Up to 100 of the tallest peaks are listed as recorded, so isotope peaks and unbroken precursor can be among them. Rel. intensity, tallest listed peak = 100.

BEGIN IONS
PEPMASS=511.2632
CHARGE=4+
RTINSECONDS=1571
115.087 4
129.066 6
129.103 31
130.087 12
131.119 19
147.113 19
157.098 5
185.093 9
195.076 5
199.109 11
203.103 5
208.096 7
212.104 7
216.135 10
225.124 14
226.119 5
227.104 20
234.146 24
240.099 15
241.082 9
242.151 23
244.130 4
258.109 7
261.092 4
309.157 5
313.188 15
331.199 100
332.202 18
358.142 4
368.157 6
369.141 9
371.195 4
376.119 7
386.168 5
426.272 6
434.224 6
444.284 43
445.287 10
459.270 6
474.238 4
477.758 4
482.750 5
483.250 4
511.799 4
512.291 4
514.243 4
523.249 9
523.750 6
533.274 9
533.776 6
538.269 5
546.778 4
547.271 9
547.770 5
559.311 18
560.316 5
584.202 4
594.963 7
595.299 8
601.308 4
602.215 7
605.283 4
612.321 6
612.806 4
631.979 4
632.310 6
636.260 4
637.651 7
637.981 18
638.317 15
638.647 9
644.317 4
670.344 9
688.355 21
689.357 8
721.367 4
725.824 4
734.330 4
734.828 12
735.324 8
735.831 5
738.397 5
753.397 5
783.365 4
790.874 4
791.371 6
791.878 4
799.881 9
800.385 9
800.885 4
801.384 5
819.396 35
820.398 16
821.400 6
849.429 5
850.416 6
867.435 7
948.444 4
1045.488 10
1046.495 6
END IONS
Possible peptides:
  LQEQQKKNPEMEDLPSK (prob. 99%)
PTMs: none | Elemental formula: C86H144N24O31S | Mass error: +4.2 ppm | Protein match: Nuclear valosin-containing protein-like (NVL, O15381) | Protein's organism: Homo sapiens | Neutral mass: 2041.024 Da | Residues the ladder does not order: L1-Q2, Q4-K6, K7-N8
Fragment annotation:
129.103  y1-H2O
130.087  y1-NH3
147.113  y1
157.098  y3-H2O 2+
185.093  int(PS)
199.109  int(PE-CO)
212.104  int(NP)
216.135  y2-H2O
225.124  b2-NH3
227.104  int(PE)
234.146  y2
240.099  int(QE-H2O)
242.151  b2
258.109  int(QE)
261.092  int(EM)
313.188  y3-H2O
331.199  y3
332.202  y3 isotope
358.142  int(PEM)
368.157  int(QEQ-H2O)
371.195  b3
376.119  int(MED)
386.168  int(QEQ)
426.272  y4-H2O
444.284  y4
445.287  y4 isotope
514.243  y9-H2O 2+
523.249  y9 2+
523.750  y9 2+ isotope
559.311  y5
560.316  y5 isotope
602.215  int(PEMED)
612.321  b10 2+
644.317  y11 2+
670.344  y6-H2O
688.355  y6
689.357  y6 isotope
790.874  b13-H2O 2+
791.371  b13-NH3 2+
791.878  b13-NH3 2+ isotope
799.881  b13 2+
800.385  b13 2+ isotope
800.885  b13 2+ 2nd isotope
801.384  b13 2+ 3rd isotope
819.396  y7
820.398  y7 isotope
821.400  y7 2nd isotope
948.444  y8
1045.488  y9
1046.495  y9 isotope

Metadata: The sample under study is from Homo sapiens. The digest was prepared with trypsin. Fragmentation was carried out by HCD.